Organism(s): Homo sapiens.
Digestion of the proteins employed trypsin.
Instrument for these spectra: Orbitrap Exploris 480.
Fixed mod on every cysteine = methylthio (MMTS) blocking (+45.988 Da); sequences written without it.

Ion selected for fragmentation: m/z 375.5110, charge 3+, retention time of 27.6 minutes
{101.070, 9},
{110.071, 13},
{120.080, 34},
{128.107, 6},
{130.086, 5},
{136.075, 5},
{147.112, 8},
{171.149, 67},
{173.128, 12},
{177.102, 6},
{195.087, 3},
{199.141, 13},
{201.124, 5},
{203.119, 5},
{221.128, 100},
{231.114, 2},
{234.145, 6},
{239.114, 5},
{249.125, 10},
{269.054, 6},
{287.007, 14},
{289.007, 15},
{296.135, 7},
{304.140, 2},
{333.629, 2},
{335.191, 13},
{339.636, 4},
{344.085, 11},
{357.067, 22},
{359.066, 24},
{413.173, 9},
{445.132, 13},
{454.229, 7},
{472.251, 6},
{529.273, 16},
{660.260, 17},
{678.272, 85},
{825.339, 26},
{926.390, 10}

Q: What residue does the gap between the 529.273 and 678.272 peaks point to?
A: The gap equals 148.999 and corresponds to cysteine (C) with methylthio (MMTS) blocking, which has a residue mass of 148.997.

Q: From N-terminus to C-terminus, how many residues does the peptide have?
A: Length: 10 residues.

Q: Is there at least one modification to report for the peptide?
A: No, nothing to report.

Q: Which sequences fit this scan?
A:
  VVTFCGHTSK, probability 99%

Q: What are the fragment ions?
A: 110.071 = Imm-H | 120.080 = Imm-F | 130.086 = y1-NH3 | 147.112 = y1 | 171.149 = a2 | 173.128 = internal VT-CO | 195.087 = internal GH | 199.141 = b2 | 201.124 = internal VT | 221.128 = internal TF-CO | 231.114 = internal TF-H2O | 234.145 = y2 | 239.114 = internal HT | 249.125 = internal TF | 296.135 = internal GHT | 335.191 = y3 | 339.636 = y6²⁺ | 344.085 = internal CGH | 413.173 = y7²⁺ | 445.132 = internal CGHT | 472.251 = y4 | 529.273 = y5 | 660.260 = y6-H2O | 678.272 = y6 | 825.339 = y7 | 926.390 = y8

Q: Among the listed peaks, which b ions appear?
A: b2.

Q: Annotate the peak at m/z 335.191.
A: The annotation at m/z 335.191 is y3, which stands for the last 3 residues (TSK), charge 1+.

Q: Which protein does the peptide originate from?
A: Complement C1q subcomponent subunit C (C1QC, P02747), residues 189 to 198.